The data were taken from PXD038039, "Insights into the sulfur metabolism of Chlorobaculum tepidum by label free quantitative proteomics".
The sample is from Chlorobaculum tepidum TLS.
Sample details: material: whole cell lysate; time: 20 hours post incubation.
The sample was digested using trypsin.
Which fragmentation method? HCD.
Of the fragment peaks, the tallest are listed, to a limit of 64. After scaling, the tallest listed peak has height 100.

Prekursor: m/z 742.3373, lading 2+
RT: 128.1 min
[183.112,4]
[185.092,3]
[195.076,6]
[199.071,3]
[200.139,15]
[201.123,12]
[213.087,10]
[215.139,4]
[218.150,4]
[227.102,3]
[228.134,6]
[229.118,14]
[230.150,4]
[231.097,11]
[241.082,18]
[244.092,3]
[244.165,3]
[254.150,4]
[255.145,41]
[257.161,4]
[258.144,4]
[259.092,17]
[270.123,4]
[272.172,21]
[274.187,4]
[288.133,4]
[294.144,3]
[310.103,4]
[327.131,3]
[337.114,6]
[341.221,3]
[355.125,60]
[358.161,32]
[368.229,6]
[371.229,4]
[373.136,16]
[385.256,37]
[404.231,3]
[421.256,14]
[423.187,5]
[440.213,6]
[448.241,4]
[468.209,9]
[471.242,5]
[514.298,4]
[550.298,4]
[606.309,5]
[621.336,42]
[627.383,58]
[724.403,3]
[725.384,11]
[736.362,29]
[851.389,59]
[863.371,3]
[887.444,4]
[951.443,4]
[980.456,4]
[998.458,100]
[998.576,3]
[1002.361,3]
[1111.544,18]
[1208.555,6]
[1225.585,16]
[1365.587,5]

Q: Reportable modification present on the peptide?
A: Nope.

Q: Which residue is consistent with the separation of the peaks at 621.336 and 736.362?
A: Gap: 115.026 | Match: aspartate (D) | Residue mass: 115.027

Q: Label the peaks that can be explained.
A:
y2 +VR: 274.187
y3 +F: 421.256
y4 +E: 550.298
y5 +A: 621.336
y6 +D: 736.362
y7 +D: 851.389
y8 +F: 998.458
y9 +L: 1111.544
y10 +N: 1225.585
b2 +EE: 259.092
b3 +N: 373.136
y2-NH3: 257.161
y3-NH3: 404.231
y8-H2O: 980.456
y10-NH3: 1208.555
b2-H2O: 241.082
b3-H2O: 355.125
b4-H2O: 468.209
a2: 231.097
internal NL-CO: 200.139
internal NL: 228.134
internal EN: 244.092

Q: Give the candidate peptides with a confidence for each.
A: EENLFDDAEFVR
ID confidence: 99%